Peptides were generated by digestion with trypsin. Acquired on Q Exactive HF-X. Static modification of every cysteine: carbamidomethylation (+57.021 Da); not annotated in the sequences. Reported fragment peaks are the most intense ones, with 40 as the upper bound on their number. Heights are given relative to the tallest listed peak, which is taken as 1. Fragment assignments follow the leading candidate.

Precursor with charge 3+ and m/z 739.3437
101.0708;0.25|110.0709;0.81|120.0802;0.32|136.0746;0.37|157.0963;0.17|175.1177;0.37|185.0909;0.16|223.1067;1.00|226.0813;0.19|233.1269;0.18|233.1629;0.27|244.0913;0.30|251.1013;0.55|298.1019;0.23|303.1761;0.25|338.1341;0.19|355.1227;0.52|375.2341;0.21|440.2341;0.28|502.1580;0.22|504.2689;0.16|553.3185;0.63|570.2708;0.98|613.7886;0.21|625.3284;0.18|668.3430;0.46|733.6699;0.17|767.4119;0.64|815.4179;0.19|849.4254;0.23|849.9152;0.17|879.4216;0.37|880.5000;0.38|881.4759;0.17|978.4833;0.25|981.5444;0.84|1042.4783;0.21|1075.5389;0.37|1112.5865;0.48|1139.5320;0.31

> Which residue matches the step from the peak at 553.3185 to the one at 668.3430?
The interval measures 115.0245 and matches aspartate (D), residue mass 115.0269.

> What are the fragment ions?
101.0708  a1
110.0709  imm H
120.0802  imm F
175.1177  y1
226.0813  b2-H2O
244.0913  b2
298.1019  b3-NH3
303.1761  y3
355.1227  b4-NH3
440.2341  y4
502.1580  b5-NH3
553.3185  y5
625.3284  y11²⁺
668.3430  y6
733.6699  precursor-NH3³⁺
767.4119  y7
849.4254  y15²⁺
880.5000  y8
981.5444  y9
1112.5865  y10

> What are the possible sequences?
{"QDAGM(+15.99)FDVSHMTIVDLHGAR": "almost certain, 99%"}

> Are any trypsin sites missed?
None.

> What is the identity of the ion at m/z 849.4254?
The ion observed at m/z 849.4254 is y15²⁺. It represents the last 15 residues (FDVSHMTIVDLHGAR), charge 2+.

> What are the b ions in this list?
b2.

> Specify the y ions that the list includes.
y1, y3, y4, y5, y6, y7, y8, y9, y10, y11 and y15.